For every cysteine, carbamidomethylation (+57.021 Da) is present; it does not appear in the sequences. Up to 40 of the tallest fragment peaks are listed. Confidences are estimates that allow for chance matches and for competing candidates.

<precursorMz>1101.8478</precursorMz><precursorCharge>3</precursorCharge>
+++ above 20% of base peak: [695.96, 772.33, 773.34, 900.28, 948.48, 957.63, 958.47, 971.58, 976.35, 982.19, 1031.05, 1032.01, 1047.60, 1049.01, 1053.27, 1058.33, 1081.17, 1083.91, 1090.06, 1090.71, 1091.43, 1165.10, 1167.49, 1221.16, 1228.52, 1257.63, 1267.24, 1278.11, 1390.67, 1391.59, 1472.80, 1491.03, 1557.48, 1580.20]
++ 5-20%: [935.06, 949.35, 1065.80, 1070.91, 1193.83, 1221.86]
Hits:
1. YCCEHLLDHITNNQDFKGSAGAPSVENVK: near certain, 99%
Elemental formula: C140H215N41O48S2
Calculated mass: 3302.5085 Da
Mass error: +4.0 ppm
Matched intensity: 64%
Bonds covered: 14 of 28
Source protein: Protein phosphatase 1A (PPM1A, P35813)
Location: 70-98
Residues the ladder does not order: C3-H5, I10-D15, K17-G18, A20-A22, P23-E26, N27-V28
Peak assignments:
ion	m/z
y14++	695.96
y7+	772.33
y7+ isotope	773.34
y9+ or b14++	900.28
b15-H2O++ or a7+	948.48
b15++	957.63
y10+	971.58
b7+	976.35
y19++ or b26+++	982.19
b16++	1031.05
y28+++	1047.60
b28+++	1053.27
y11+	1058.33
b8+	1091.43
b19++	1167.49
y23++	1221.16
b9+	1228.52
b22-H2O++	1257.63
y24++	1278.11
y14+	1390.67
y14+ isotope	1391.59
b26++	1472.80
y27++	1491.03

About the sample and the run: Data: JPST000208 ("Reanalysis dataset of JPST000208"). Sample species: Homo sapiens. Digest: trypsin. Acquisition was done on LTQ Orbitrap Velos. The fragment scans are low resolution (about ±0.5 m/z).